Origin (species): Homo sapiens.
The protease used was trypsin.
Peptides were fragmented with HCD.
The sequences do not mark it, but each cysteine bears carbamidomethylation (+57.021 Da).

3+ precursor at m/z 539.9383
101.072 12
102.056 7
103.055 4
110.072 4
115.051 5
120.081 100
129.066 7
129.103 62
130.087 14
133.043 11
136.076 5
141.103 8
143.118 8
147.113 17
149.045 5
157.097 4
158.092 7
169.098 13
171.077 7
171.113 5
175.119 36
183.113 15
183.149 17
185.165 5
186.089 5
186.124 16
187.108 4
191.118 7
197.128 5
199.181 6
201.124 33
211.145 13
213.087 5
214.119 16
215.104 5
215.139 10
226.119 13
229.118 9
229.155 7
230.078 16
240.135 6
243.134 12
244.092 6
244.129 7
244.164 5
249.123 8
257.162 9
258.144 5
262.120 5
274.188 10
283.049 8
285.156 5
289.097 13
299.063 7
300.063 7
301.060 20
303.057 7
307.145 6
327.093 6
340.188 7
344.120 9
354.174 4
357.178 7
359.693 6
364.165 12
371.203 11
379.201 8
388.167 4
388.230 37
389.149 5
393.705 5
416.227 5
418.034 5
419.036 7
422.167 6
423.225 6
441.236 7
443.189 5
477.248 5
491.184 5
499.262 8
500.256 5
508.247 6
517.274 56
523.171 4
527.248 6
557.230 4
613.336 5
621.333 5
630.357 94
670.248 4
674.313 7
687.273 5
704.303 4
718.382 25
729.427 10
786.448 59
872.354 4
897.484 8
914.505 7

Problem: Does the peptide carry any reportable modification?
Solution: Yes, the peptide is modified: deamidation on Q12.

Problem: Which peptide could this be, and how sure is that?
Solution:
1) GGVNDNFQGVLQ(deam)NVR (prob. 98%)

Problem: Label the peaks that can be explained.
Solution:
  120.081 immonium F
  630.357 y_5
  129.103 int GV-CO
  786.448 y_7
  517.274 y_4
  388.230 y_3
  175.119 y_1
  230.078 int ND
  186.124 a_3
  214.119 b_3
  101.072 immonium Q
  243.134 int LQ(deam)
  371.203 y_3-NH3
  215.139 int LQ(deam)-CO
  274.188 y_2
  729.427 y_6
  344.120 int NDN
  257.162 y_2-NH3
  897.484 y_8-NH3
  499.262 y_4-H2O
  357.178 int LQ(deam)N
  914.505 y_8
  158.092 y_1-NH3
  244.092 int Q(deam)N
  115.051 b_2
  443.189 b_5
  613.336 y_5-NH3
  285.156 int QGV
  186.089 int QG
  687.273 b_7-NH3
  262.120 int NF
  157.097 int GV
  872.354 b_9-NH3
  704.303 b_7
  557.230 b_6